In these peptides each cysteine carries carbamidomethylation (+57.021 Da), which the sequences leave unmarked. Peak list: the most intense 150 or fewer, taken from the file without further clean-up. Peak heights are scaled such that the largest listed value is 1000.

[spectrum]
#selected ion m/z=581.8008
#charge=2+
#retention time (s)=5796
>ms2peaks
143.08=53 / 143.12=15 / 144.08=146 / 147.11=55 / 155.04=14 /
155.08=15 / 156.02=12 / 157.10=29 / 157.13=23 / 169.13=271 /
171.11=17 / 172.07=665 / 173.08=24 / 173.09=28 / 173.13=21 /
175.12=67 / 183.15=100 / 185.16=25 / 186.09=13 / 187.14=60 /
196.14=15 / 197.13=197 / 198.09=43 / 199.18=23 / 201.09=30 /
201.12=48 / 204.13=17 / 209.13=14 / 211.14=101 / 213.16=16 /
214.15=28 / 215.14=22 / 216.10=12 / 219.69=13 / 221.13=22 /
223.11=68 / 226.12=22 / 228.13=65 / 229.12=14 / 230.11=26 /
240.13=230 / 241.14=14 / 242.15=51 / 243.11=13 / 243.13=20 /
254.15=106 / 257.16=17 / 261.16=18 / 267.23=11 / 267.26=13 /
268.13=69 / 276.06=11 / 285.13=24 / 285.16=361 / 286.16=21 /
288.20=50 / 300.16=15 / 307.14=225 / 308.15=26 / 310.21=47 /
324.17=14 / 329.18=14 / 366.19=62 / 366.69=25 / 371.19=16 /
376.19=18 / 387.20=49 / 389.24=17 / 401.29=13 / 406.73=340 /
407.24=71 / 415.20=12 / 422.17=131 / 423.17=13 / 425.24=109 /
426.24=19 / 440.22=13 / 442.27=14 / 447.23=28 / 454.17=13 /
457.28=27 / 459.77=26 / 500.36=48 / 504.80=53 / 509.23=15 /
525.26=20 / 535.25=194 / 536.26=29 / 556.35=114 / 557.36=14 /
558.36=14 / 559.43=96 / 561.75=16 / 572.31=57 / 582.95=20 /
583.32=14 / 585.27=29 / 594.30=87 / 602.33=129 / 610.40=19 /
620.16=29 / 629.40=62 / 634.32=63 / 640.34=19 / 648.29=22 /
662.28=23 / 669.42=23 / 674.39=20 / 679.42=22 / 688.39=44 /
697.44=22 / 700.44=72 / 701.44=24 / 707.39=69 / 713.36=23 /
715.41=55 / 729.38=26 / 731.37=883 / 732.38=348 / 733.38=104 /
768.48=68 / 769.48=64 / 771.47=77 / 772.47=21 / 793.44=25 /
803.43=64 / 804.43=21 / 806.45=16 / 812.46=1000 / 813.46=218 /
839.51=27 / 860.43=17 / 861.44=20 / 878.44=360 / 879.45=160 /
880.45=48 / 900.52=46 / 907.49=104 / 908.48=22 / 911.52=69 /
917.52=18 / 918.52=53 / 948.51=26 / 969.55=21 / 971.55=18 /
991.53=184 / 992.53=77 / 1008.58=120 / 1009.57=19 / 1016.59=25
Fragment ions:
- y1, 147.11
- y2, 307.14
- y3, 422.17
- y4, 535.25
- y4^2, 268.13
- y5, 634.32
- y6, 731.37
- y6^2, 366.19
- y7, 878.44
- y8, 991.53
- b1, 172.07
- b2, 285.16
- y6-H2O, 713.36
- y7-H2O, 860.43
- b3-NH3, 415.20
- a1, 144.08
- a2, 257.16
- internal PVL, 310.21
- internal PVLD, 425.24
- internal IFPV, 457.28
- internal PVLDC, 585.27
- b1 13C, 173.08
- b2 13C, 286.16
- y2 13C, 308.15
- y6^2 13C, 366.69
- y3 13C, 423.17
- internal PVLD 13C, 426.24
- y4 13C, 536.26
- y6 13C, 732.38
- y6 13C2, 733.38
- y7 13C, 879.45
- y7 13C2, 880.45
- y8 13C, 992.53
Candidate: [Carbamyl]-QIFPVLDCK
ID confidence: 99%
Lower-ranked matches: none
Modified residues: carbamylation on the N-terminus | Calculated monoisotopic mass: 1161.5852 Da | From protein: ATP-dependent RNA helicase SUPV3L1, mitochondrial (SUPV3L1, Q8IYB8) | Position in protein: 168-176 | Organism: Homo sapiens | Residues the ladder does not order: none

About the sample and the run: The analysed material came from Homo sapiens. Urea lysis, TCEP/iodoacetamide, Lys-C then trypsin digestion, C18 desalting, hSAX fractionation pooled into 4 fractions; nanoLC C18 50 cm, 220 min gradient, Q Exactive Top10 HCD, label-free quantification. Experimental condition: strain: NB4; material: cells; medium: RPMI-1640; method: label-free nanoLC-MS/MS, Q Exactive, Top10 HCD. The digestion used trypsin. Method used for fragmentation: HCD.